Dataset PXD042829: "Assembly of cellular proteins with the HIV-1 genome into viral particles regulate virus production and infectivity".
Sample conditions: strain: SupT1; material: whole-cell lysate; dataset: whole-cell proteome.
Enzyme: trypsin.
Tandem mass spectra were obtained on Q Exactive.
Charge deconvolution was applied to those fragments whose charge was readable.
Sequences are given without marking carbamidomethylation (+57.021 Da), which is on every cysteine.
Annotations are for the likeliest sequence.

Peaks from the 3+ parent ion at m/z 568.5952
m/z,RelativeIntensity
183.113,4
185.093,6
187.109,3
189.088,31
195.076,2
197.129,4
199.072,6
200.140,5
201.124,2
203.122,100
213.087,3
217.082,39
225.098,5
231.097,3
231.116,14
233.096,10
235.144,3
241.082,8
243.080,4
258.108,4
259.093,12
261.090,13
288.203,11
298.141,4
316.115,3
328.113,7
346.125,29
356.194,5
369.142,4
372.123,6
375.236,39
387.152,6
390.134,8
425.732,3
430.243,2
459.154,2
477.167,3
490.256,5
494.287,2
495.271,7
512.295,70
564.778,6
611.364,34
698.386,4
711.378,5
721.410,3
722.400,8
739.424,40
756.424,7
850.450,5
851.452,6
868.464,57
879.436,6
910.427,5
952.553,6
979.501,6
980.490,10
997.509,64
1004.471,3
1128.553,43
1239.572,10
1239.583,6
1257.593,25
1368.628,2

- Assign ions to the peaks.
  288.203 (y_2); 375.236 (y_3); 512.295 (y_4); 611.364 (y_5); 739.424 (y_6); 868.464 (y_7); 997.509 (y_8); 1128.553 (y_9); 564.778 (y_9++); 1257.593 (y_10); 231.116 (b_2); 494.287 (y_4-H2O); 495.271 (y_4-NH3); 721.410 (y_6-H2O); 722.400 (y_6-NH3); 850.450 (y_7-H2O); 425.732 (y_7-H2O++); 979.501 (y_8-H2O); 980.490 (y_8-NH3); 490.256 (y_8-H2O++); 1239.583 (y_10-H2O); 1368.628 (y_11-H2O); 203.122 (a_2); 183.113 (internal SI-H2O); 187.109 (internal VS); 189.088 (internal SE-CO); 199.072 (internal SE-H2O); 201.124 (internal SI); 217.082 (internal SE); 225.098 (internal HS); 231.097 (internal EE-CO); 233.096 (internal EM-CO); 241.082 (internal EE-H2O); 243.080 (internal EM-H2O); 258.108 (internal EQ); 259.093 (internal EE); 261.090 (internal EM); 328.113 (internal SEE-H2O); 346.125 (internal SEE); 369.142 (internal EEQ-H2O); 372.123 (internal EEM-H2O); 387.152 (internal EEQ); 390.134 (internal EEM); 477.167 (internal SEEM)

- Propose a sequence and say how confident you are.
  1. MVSEEMEEQVHSIR (0.99)